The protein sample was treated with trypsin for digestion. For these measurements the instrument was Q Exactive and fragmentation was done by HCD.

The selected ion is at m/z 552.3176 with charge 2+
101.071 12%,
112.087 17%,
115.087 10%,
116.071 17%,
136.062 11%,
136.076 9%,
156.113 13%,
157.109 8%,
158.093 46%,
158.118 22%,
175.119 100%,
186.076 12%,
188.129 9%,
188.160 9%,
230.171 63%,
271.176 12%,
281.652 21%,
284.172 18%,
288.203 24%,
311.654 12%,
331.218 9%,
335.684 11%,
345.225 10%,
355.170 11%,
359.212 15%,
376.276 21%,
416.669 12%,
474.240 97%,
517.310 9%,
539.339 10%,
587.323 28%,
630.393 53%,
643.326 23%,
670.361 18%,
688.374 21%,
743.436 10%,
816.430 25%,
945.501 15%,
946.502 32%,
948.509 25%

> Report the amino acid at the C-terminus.
Arginine (R)

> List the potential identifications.
(tmt)-EDITQLR, 0.99

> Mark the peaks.
175.119	y1
474.240	b2
230.171	intact tag
630.393	y5
158.093	y1-17
587.323	b3
816.430	b5
288.203	y2
688.374	b4
670.361	b4-18
112.087	imm R-17
359.212	b1
271.176	y2-17
101.071	imm Q
517.310	y4
331.218	a1
157.109	y1-18

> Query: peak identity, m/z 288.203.
The peak at m/z 288.203 is assigned to y2, which represents the last 2 residues (LR), charge 1+.